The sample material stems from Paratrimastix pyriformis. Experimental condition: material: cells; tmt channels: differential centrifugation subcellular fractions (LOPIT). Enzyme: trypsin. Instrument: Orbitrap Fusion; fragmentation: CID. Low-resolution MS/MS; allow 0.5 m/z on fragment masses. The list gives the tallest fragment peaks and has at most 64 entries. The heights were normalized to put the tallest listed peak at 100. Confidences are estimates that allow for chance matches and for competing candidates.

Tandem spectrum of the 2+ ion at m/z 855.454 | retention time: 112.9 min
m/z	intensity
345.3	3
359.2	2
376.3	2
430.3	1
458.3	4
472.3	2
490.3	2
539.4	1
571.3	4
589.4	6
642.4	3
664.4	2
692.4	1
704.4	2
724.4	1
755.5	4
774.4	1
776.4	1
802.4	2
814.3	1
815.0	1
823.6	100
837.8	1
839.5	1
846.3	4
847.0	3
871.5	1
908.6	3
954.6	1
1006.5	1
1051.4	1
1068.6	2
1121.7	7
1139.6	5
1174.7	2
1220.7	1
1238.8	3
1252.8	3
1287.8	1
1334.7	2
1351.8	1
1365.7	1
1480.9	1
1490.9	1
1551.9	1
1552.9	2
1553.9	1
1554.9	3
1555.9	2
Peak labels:
m/z 376.3: y1
m/z 539.4: y2
m/z 724.4: y4
m/z 846.3: p-18^2
m/z 1238.8: y8
Peptide matches: {"(tmt)-EIGYM(ox)FGQYK(tmt)": "90%"}
Modified residues: a TMT 6/10/11-plex tag on the N-terminus, oxidation on M5 and a TMT 6/10/11-plex tag on K10
Calculated monoisotopic mass: 1708.8900 Da
Explained intensity: 6%
Observed mass: 1708.893 Da